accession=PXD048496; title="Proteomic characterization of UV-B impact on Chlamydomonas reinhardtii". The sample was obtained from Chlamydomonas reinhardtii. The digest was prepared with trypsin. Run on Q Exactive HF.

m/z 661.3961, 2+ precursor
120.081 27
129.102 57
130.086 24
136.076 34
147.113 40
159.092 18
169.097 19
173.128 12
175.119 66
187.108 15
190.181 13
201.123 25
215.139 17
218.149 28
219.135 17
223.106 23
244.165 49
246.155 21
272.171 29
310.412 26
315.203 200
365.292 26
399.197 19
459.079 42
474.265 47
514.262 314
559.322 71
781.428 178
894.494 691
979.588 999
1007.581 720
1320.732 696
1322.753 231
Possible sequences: {"RIEDPIGLLPAK": "99%"}
Calculated monoisotopic mass: 1320.7765 Da
Cleavages seen: 6 of 11
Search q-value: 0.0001
Precursor neutral mass: 1320.778 Da
Fragment ions: 147.113 [y(1)] | 218.149 [y(2)] | 315.203 [y(3)] | 514.262 [b(4)] | 781.428 [b(7)] | 894.494 [b(8)] | 1007.581 [b(9)] | 129.102 [y(1)-H2O] | 130.086 [y(1)-NH3] | 201.123 [y(2)-NH3] | 979.588 [a(9)] | 169.097 [internal-PA]